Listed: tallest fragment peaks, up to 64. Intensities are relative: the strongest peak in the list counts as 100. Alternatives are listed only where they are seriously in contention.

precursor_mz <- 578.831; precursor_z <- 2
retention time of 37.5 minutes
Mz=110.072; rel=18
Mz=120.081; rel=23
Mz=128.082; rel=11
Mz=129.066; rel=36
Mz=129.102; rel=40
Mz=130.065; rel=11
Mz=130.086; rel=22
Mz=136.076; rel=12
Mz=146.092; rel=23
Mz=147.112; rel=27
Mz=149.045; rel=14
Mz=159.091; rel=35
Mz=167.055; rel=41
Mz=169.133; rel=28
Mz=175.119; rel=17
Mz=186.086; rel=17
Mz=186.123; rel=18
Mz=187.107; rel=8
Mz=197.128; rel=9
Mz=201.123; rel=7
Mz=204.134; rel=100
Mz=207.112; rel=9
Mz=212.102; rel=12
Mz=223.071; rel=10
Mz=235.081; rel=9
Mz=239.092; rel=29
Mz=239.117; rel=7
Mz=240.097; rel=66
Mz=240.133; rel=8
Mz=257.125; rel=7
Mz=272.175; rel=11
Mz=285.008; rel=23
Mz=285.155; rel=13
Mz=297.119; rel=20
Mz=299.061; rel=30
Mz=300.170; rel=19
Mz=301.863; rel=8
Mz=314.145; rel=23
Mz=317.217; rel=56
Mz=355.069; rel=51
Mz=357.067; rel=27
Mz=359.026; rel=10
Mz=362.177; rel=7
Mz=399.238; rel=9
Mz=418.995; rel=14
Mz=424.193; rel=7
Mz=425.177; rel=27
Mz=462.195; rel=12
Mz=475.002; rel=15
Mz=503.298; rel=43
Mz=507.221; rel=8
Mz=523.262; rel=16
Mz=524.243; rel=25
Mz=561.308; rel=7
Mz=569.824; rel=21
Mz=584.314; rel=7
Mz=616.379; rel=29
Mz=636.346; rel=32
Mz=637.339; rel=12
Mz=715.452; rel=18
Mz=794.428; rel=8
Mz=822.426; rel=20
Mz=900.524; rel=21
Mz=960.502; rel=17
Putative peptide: QQGQVLWLGK (confident, 99%)
Modified residues: none
Matched intensity: 57%
Stretches of unproven order: none
What each peak is: 147.112 is y1 | 204.134 is y2 | 317.217 is y3 | 503.298 is y4 | 616.379 is y5 | 715.452 is y6 | 900.524 is y8 | 257.125 is b2 | 314.145 is b3 | 129.102 is y1-H2O | 130.086 is y1-NH3 | 186.123 is y2-H2O | 187.107 is y2-NH3 | 239.117 is b2-H2O | 240.097 is b2-NH3 | 297.119 is b3-NH3 | 424.193 is b4-H2O | 425.177 is b4-NH3 | 523.262 is b5-H2O | 524.243 is b5-NH3 | 636.346 is b6-H2O | 822.426 is b7-H2O | 569.824 is p-H2O(2+) | 186.086 is QG internal | 272.175 is LW-CO internal | 285.155 is GQV internal | 300.170 is LW internal | 399.238 is VLW internal | 159.091 is immonium W

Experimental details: The digesting enzyme was trypsin. Recorded with HCD fragmentation (instrument: Q Exactive).